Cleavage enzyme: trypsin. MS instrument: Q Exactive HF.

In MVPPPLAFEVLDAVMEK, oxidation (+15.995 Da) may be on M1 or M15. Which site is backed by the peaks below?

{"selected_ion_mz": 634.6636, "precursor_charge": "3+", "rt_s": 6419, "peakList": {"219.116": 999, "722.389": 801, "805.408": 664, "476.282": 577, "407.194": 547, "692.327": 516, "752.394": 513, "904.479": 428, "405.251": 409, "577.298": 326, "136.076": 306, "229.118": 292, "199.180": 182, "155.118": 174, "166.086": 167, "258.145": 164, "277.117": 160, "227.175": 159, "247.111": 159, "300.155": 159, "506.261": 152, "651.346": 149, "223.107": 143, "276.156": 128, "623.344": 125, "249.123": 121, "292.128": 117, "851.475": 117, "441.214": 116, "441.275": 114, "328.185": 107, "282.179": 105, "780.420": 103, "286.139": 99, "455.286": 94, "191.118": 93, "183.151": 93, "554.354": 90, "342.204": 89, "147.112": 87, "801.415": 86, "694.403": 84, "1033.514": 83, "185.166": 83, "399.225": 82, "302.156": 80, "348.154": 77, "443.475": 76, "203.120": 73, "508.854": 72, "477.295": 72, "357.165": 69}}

For y3 at 407.194, b7 at 722.389 and y7 at 805.408, M1 gives a match and placement on M15 gives none. The site is M1: M[Oxidation]VPPPLAFEVLDAVMEK.

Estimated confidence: 99%
Explained peaks: {"147.11": "y1", "276.16": "y2", "407.19": "y3", "506.26": "y4", "577.30": "y5", "692.33": "y6", "805.41": "y7", "904.48": "y8", "1033.51": "y9", "247.11": "b2", "441.21": "b4", "651.35": "b6", "722.39": "b7", "258.15": "y2-H2O", "219.12": "a2", "229.12": "internal-EV", "249.12": "internal-FE-CO", "277.12": "internal-FE", "282.18": "internal-PLA", "286.14": "internal-DAV", "300.16": "internal-LDA", "328.19": "internal-VLD", "348.15": "internal-AFE", "405.25": "internal-PPPL", "476.28": "internal-PPPLA"}